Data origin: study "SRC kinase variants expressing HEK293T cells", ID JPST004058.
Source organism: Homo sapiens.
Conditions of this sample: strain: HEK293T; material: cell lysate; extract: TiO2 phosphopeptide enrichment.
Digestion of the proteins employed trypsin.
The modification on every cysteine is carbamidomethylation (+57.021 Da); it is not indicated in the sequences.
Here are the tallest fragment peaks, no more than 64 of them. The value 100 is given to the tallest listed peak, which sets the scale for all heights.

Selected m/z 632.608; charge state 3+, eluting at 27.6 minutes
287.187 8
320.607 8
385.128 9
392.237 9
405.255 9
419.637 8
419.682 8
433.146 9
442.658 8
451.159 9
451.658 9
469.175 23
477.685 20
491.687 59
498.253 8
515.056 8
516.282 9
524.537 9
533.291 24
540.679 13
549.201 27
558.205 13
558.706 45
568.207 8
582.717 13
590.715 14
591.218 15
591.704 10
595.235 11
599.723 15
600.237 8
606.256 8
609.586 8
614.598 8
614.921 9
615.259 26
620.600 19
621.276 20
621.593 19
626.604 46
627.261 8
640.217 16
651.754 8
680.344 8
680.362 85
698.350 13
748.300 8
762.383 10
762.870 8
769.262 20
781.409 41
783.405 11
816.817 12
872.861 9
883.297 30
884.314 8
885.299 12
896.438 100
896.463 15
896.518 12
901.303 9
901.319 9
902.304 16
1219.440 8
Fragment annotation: 533.291 is y5, 680.362 is y6 +F, 781.409 is y7 +T, 896.438 is y8 +D, 498.253 is y9++ +V, 762.383 is y13++, 901.303 is b6, 451.159 is b6++, 558.205 is b8++ +VD, 640.217 is b4-H2O, 320.607 is b4-H2O++, 769.262 is b5-H2O, 385.128 is b5-H2O++, 883.297 is b6-H2O, 491.687 is b7-H2O++, 549.201 is b8-H2O++, 599.723 is b9-H2O++, 816.817 is b13-H2O++, 626.604 is prec-H2O+++, 451.658 is b6++ isotope
Best match: EY(ph)ERENVDTFEASVK (confidence 0.90)
Modifications: phosphorylation on Y2; Formula: C78H119N20O33P; Calculated mass: 1894.7986 Da; Bond coverage: 6 of 14; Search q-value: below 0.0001; From protein: Serine/threonine-protein kinase PRP4 homolog (PRP4K, Q13523); Precursor neutral mass: 1894.802 Da; Order not shown by the fragments: E1-Y2, E3-N6, E11-K15